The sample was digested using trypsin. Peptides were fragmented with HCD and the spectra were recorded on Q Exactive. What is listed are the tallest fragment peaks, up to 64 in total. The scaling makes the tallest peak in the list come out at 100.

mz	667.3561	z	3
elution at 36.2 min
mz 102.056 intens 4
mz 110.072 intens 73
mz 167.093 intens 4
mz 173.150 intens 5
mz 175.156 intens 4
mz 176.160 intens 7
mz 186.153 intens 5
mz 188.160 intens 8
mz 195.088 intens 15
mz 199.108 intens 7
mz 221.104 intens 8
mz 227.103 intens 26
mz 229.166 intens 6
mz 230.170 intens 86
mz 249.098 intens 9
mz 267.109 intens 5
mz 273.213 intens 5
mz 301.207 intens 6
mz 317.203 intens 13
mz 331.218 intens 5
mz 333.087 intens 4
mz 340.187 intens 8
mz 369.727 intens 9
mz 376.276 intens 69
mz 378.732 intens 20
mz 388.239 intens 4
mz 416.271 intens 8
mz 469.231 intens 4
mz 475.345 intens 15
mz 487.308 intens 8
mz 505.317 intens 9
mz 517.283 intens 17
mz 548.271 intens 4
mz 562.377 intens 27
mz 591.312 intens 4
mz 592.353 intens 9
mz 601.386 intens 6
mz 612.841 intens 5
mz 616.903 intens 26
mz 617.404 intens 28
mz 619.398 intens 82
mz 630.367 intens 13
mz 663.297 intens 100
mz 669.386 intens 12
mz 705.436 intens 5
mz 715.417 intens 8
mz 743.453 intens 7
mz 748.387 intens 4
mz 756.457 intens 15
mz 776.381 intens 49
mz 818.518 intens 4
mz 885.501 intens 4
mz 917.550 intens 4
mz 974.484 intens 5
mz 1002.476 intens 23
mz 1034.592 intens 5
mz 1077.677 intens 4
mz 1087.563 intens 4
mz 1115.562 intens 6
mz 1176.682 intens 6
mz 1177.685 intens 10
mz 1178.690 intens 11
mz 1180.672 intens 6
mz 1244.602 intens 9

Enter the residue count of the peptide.
14 amino acid residues.

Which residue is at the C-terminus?
Lysine (K)

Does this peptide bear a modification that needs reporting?
Yes, namely a TMT 6/10/11-plex tag on the N-terminus, carbamidomethylation on C2 and a TMT 6/10/11-plex tag on K14.

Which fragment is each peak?
- 663.297: b4
- 230.170: cleaved tag
- 619.398: y4
- 110.072: imm(H)
- 376.276: y1
- 776.381: b5
- 562.377: y3
- 227.103: internal PE
- 1002.476: b7
- 378.732: y5++
- 756.457: y5
- 475.345: y2
- 195.088: internal HG
- 669.386: y10++
- 1244.602: b9
- 369.727: y5-H2O++
- 249.098: internal EH-H2O
- 340.187: internal IPE
- 199.108: internal PE-CO
- 1115.562: b8
- 601.386: y4-H2O
- 974.484: a7
- 612.841: y9++
- 267.109: internal EH
- 331.218: b1
- 885.501: y6
- 548.271: b3
- 102.056: imm(E)
- 748.387: a5
- 469.231: internal PELE
- 167.093: internal HG-CO
- 333.087: internal C[Carbamidomethyl]GD
- 1087.563: a8

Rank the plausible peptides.
[TMT6plex]-TC[Carbamidomethyl]GDIPELEHGSVK[TMT6plex]
Confidence: 0.99

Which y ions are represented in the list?
y1, y2, y3, y4, y5, y6, y9 and y10.